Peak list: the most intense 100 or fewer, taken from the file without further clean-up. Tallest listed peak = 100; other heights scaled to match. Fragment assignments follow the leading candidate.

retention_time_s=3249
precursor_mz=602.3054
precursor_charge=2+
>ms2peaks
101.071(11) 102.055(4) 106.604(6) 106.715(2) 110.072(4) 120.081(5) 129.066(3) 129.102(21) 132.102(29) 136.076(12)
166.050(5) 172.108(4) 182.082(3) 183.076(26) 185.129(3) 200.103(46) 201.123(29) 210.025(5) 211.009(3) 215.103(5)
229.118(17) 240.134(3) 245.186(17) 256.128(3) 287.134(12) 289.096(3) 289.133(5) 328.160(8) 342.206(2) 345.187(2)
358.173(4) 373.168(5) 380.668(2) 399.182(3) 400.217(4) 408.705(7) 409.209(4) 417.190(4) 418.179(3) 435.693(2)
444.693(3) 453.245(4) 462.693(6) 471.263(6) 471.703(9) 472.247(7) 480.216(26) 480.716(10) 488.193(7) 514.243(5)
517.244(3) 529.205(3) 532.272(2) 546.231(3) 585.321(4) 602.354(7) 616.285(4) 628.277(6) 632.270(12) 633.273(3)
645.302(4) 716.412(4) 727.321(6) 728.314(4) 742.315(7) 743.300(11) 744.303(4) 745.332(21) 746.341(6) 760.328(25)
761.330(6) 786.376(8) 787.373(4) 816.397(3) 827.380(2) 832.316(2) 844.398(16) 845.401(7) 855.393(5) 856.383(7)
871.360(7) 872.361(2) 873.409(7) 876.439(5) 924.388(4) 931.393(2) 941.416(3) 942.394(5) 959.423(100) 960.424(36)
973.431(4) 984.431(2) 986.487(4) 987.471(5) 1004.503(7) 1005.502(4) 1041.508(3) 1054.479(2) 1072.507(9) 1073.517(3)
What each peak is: 101.071 imm Q, 102.055 imm E, 132.102 y1, 172.108 a2, 183.076 b2-NH3, 200.103 b2, 201.123 int(EV-CO), 215.103 int(VD), 229.118 int(EV), 245.186 y2, 289.096 int(QC[+57.0215]), 289.133 int(C[+57.0215]K), 328.160 b3, 373.168 b6^2+, 417.190 int(QC[+57.0215]K), 471.703 b8-NH3^2+, 480.216 b8^2+, 480.716 b8^2+ M+1, 488.193 b4, 517.244 int(C[+57.0215]KEV), 546.231 int(QC[+57.0215]KE), 616.285 b5, 716.412 y6, 727.321 b6-H2O, 745.332 b6, 746.341 b6 M+1, 816.397 a7, 844.398 b7, 845.401 b7 M+1, 876.439 y7, 941.416 b8-H2O, 942.394 b8-NH3, 959.423 b8, 960.424 b8 M+1, 986.487 y8-H2O, 987.471 y8-NH3, 1004.503 y8, 1005.502 y8 M+1, 1072.507 b9, 1073.517 b9 M+1
Assignment: AQQC[+57.0215]KEVDIL
Probability correct: 0.99
Precursor mass error: -0.2 ppm
Share of listed intensity explained: 62%
Backbone bonds with an ion: 8 of 9
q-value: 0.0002
Protein: NAD(P) transhydrogenase, mitochondrial (NNT, Q13423)
Protein positions: 305-314
Taxon: Homo sapiens
Observed mass: 1202.596 Da

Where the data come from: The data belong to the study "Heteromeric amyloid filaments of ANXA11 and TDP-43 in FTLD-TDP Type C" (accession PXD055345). The biological material was derived from Homo sapiens. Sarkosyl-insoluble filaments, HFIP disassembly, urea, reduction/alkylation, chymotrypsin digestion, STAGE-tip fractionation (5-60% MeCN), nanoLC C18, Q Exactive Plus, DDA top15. Recorded for this sample: material: prefrontal cortex, sarkosyl-insoluble filament extract; clinical group: FTLD-TDP type C; extract: sarkosyl-insoluble, chymotrypsin digest; fraction: 1. The enzyme used for digestion was chymotrypsin. How were the spectra acquired? On Q Exactive Plus, using HCD.